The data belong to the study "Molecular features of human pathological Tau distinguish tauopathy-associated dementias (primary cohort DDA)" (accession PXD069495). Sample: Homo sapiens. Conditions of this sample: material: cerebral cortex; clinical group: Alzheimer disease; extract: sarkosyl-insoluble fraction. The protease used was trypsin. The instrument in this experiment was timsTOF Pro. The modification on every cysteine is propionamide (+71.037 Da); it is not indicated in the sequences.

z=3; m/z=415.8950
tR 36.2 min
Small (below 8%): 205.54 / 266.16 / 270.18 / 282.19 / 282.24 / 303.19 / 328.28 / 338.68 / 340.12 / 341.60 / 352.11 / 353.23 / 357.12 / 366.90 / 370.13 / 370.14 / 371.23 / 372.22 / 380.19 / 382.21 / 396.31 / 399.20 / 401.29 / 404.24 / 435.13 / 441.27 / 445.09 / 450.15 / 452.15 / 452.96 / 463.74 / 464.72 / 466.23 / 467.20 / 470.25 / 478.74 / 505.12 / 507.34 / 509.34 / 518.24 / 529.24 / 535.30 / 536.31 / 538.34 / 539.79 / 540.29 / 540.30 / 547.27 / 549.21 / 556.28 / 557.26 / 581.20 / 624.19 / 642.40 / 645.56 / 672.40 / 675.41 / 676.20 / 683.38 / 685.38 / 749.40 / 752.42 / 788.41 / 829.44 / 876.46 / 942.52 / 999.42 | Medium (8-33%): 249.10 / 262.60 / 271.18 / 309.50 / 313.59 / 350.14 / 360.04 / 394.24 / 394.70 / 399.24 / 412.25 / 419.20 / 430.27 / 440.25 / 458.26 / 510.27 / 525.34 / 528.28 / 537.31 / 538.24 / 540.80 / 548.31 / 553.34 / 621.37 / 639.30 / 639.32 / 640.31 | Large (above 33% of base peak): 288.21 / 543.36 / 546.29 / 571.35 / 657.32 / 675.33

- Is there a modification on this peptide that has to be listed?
  No modification to report.

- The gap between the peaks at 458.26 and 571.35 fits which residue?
  The separation is 113.09, consistent with leucine or isoleucine (L/I) at residue mass 113.08.

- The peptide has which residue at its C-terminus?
  R (arginine).

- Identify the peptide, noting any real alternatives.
  KIESLEEEIR - 99%

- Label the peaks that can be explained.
  271.18: y2-NH3+; 288.21: y2+; 371.23: b3+; 399.24: y3-H2O+; 430.27: a4+; 440.25: b4-H2O+; 458.26: b4+; 528.28: y4-H2O+; 543.36: a5+; 546.29: y4+; 553.34: b5-H2O+; 571.35: b5+; 657.32: y5-H2O+; 675.33: y5+; 788.41: y6+; 829.44: b7+

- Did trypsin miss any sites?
  Uncut after K1; total 1.

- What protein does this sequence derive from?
  Glial fibrillary acidic protein (GFAP, P14136), residues 189 to 198.

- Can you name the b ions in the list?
  b3, b4, b5 and b7.